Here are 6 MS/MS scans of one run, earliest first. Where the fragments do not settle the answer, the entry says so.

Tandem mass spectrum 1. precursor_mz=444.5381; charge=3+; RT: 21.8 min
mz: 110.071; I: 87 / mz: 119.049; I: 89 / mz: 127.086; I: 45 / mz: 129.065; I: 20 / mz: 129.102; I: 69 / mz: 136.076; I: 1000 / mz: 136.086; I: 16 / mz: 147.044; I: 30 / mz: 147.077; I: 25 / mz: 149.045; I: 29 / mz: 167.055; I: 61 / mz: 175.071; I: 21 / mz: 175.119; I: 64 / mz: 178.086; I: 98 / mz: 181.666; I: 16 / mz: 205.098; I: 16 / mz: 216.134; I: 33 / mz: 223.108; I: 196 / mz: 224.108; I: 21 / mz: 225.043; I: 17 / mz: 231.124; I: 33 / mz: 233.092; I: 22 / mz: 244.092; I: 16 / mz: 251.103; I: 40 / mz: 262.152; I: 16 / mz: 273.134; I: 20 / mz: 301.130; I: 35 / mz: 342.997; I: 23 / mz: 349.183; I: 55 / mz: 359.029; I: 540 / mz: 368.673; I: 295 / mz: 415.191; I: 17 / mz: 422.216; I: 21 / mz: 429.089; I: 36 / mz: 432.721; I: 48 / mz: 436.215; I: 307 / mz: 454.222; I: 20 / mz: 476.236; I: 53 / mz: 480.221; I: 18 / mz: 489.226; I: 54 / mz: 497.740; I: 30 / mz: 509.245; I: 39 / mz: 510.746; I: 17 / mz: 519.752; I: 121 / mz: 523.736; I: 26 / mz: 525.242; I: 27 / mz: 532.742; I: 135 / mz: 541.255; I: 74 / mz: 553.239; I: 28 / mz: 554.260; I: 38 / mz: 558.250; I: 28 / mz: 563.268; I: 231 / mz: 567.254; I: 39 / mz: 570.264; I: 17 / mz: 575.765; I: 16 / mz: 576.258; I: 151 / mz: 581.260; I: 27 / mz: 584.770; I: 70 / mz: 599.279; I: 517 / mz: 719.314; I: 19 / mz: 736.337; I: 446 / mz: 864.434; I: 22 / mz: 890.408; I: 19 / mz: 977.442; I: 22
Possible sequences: {"YSSSK(+43.01)HYSSSR": "likely"}
Matched peaks:
- y1, 175.119
- y2, 262.152
- y3, 349.183
- y4, 436.215
- y5, 599.279
- y6, 736.337
- y6^2+, 368.673
- y7^2+, 454.222
- y8^2+, 497.740
- y9^2+, 541.255
- y10^2+, 584.770
- b2, 251.103
- y6-NH3, 719.314
- y7-NH3, 890.408
- y8-NH3, 977.442
- y8-NH3^2+, 489.226
- y9-NH3^2+, 532.742
- y10-H2O^2+, 575.765
- y10-NH3^2+, 576.258
- b2-H2O, 233.092
- a2, 223.108
- SS-CO internal, 147.077
- SS internal, 175.071
- HY-CO internal, 273.134
- HY internal, 301.130
- imm(H), 110.071
- imm(Y), 136.076

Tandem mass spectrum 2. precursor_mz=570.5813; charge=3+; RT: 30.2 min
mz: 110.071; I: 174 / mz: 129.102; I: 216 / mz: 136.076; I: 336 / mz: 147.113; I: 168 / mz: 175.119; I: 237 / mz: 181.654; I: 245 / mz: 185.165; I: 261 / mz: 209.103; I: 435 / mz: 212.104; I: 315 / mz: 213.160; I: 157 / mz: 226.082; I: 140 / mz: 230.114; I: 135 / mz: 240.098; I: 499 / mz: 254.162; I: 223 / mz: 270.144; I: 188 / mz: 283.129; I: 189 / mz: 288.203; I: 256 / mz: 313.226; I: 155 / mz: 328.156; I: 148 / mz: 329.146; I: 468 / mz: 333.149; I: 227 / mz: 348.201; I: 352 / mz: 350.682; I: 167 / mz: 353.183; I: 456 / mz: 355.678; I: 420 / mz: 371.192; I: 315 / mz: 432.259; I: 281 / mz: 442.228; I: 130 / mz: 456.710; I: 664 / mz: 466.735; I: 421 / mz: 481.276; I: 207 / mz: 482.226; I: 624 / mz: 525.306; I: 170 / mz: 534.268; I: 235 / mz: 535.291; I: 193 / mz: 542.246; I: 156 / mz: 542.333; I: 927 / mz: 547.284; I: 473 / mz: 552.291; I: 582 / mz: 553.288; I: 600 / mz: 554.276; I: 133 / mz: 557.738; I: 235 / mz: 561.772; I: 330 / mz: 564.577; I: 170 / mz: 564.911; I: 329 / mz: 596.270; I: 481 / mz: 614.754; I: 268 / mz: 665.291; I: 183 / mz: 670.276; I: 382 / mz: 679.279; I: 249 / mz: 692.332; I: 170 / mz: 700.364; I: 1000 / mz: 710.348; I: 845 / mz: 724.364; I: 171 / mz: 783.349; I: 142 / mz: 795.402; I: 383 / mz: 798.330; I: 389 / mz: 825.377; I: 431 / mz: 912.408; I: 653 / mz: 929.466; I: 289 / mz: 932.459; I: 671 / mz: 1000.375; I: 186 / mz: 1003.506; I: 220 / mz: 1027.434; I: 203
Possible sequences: {"QEIE(-18.01)NSDSDYDREK": "likely", "QE(-18.01)IENSDSDYDREK": "long shot"}
The peaks do not settle the modification site.
Matched peaks (first sequence):
- y1, 147.113
- y3, 432.259
- y4, 547.284
- y5, 710.348
- y5^2+, 355.678
- y6, 825.377
- y7, 912.408
- y7^2+, 456.710
- y8, 1027.434
- y9^2+, 557.738
- y10^2+, 614.754
- y11^2+, 670.276
- b3, 371.192
- b4, 482.226
- b5, 596.270
- b7, 798.330
- y1-H2O, 129.102
- y5-H2O, 692.332
- b2-H2O, 240.098
- b3-H2O, 353.183
- b6-H2O, 665.291
- a2, 230.114
- precursor-H2O^3+, 564.577
- precursor-NH3^3+, 564.911
- E(-18.01)N internal, 226.082
- imm(Y), 136.076

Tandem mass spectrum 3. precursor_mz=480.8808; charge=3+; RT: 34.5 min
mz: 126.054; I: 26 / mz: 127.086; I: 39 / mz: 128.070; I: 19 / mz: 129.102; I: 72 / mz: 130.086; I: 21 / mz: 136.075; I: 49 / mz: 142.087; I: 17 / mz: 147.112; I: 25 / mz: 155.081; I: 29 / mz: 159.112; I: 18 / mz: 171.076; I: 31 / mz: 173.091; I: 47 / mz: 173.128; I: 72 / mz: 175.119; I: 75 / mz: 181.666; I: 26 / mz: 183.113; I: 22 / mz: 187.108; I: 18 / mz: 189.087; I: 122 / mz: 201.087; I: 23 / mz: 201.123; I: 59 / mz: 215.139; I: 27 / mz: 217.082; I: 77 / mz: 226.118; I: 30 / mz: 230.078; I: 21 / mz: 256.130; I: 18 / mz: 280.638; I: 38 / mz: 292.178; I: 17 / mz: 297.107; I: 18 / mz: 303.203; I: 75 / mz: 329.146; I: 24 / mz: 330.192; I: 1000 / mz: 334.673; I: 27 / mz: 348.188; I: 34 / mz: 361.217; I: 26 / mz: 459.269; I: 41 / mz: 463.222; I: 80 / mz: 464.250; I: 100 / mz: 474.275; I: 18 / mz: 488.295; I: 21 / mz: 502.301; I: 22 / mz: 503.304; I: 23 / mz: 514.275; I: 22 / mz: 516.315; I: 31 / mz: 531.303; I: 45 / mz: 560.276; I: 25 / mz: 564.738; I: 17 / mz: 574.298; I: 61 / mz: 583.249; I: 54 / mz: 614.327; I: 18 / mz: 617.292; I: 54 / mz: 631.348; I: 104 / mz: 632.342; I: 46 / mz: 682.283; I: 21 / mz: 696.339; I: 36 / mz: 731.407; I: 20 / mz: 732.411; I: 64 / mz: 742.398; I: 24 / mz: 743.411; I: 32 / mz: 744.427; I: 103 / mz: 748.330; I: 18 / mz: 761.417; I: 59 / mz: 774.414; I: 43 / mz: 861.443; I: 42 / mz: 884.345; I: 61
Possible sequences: unassigned

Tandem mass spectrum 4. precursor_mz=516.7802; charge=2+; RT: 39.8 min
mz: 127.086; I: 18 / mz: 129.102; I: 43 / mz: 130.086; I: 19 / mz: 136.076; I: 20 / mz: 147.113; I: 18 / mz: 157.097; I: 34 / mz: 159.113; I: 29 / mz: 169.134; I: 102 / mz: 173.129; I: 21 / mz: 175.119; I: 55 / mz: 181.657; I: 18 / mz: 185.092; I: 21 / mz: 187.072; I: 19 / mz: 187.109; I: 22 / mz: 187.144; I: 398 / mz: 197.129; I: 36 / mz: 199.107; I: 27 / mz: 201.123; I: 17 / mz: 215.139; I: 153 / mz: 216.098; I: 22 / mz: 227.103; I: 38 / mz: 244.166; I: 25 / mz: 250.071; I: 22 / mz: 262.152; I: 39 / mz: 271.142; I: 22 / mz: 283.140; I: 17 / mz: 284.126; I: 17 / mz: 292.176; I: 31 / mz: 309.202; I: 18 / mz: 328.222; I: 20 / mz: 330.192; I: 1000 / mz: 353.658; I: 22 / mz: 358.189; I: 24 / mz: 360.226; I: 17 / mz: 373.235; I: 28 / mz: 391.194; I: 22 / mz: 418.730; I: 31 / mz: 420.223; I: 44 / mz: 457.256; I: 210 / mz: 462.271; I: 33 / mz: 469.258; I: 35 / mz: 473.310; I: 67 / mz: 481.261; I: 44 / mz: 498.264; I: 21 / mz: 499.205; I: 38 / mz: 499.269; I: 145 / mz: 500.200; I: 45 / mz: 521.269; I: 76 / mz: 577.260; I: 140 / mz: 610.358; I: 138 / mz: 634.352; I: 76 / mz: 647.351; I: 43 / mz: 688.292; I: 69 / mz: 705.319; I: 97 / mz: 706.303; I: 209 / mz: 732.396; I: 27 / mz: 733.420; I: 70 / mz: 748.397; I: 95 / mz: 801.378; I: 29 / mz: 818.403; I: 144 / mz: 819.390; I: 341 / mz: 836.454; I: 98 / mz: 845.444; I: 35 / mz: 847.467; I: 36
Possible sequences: {"SPVTGSLGSAR picked at isotope +1": "toss-up"}
Matched peaks:
- y1, 175.119
- y7, 647.351
- y8, 748.397
- y9, 847.467
- b2, 185.092
- a2, 157.097

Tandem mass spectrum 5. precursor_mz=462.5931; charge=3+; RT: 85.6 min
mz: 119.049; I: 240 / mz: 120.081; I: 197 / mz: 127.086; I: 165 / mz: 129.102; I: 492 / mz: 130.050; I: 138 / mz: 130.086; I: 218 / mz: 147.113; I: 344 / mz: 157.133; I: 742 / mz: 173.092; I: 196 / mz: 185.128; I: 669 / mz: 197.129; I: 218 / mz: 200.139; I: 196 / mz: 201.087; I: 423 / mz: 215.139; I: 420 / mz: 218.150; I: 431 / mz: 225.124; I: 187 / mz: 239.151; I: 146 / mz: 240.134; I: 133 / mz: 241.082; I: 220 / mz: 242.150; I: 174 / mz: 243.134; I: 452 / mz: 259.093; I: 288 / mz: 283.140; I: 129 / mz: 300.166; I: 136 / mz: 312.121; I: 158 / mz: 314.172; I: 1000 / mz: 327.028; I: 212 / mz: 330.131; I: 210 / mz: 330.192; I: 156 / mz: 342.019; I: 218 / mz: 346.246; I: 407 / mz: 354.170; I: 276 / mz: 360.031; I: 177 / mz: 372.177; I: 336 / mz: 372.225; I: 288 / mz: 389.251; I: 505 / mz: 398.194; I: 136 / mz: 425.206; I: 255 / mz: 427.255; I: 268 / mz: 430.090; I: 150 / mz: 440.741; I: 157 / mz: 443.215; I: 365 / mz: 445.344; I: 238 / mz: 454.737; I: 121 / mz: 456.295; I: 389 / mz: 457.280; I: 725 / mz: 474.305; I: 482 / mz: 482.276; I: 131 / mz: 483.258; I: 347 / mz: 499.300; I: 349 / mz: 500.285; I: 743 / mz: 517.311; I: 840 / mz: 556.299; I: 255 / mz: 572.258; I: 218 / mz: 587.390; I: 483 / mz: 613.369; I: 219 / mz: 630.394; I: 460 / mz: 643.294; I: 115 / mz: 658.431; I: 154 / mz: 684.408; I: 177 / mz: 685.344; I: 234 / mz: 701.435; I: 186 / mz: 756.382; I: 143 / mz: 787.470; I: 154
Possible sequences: {"LAELEEALQK(+43.01)AK": "very likely"}
Molecular formula: C60H104N16O21
Calculated mass: 1384.7562 Da
Share of listed intensity explained: 51%
Matched peaks:
- y1, 147.113
- y2, 218.150
- y3, 389.251
- y4, 517.311
- y5, 630.394
- y6, 701.435
- b2, 185.128
- b3, 314.172
- b4, 427.255
- b5, 556.299
- b6, 685.344
- b7, 756.382
- y1-H2O, 129.102
- y1-NH3, 130.086
- y2-H2O, 200.139
- y3-NH3, 372.225
- y4-H2O, 499.300
- y4-NH3, 500.285
- y5-NH3, 613.369
- y6-NH3, 684.408
- a2, 157.133
- EEA-H2O internal, 312.121
- EEA internal, 330.131
- ELE internal, 372.177
- AELE internal, 443.215

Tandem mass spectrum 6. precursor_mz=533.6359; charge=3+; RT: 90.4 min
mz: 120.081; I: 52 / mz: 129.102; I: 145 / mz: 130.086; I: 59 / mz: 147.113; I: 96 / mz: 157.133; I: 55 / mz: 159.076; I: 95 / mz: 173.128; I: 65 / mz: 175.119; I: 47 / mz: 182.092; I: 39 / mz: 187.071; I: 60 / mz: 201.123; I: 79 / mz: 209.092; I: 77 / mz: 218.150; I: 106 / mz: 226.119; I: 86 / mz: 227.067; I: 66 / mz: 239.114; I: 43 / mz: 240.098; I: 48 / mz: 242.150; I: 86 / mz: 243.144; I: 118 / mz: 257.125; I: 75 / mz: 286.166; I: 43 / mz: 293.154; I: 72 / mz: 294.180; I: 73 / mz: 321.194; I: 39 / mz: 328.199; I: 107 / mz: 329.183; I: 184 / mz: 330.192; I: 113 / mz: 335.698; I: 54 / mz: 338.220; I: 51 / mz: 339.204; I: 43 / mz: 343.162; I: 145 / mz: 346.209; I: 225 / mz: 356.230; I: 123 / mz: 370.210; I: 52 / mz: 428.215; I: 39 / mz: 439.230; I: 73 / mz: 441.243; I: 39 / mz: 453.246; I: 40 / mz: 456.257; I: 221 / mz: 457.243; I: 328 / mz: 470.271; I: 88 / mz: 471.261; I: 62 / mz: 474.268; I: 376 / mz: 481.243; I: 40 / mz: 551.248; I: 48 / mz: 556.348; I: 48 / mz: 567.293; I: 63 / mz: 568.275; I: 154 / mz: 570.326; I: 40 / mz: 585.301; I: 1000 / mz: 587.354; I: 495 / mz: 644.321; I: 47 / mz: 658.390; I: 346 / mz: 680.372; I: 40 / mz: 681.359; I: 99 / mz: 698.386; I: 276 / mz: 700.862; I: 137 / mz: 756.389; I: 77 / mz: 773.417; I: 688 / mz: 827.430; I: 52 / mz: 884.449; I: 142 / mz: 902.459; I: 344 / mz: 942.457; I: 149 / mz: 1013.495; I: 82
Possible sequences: {"IDEARIELADIALR picked at isotope +1": "likely", "IDEARIELAIDALR picked at isotope +1": "long shot"}
The order of two neighbouring residues is in doubt.
Matched peaks (first sequence):
- y1, 175.119
- y5, 587.354
- y5^2+, 294.180
- y6, 658.390
- b5, 585.301
- b5^2+, 293.154
- b6, 698.386
- b7, 827.430
- y5-NH3, 570.326
- b5-H2O, 567.293
- b5-NH3, 568.275
- b6-H2O, 680.372
- b6-NH3, 681.359
- a2, 201.123
- EARI internal, 470.271

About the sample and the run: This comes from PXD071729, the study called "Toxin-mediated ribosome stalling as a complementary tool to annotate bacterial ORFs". Taxon: Mycobacterium tuberculosis H37Rv. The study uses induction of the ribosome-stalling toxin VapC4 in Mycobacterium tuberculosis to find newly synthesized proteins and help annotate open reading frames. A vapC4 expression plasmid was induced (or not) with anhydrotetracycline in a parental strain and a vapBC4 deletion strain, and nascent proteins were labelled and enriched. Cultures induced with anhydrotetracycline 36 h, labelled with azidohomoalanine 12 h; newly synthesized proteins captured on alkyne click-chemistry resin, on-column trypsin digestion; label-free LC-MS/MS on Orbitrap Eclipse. Peptides were generated by digestion with trypsin. The instrument used was Orbitrap Eclipse.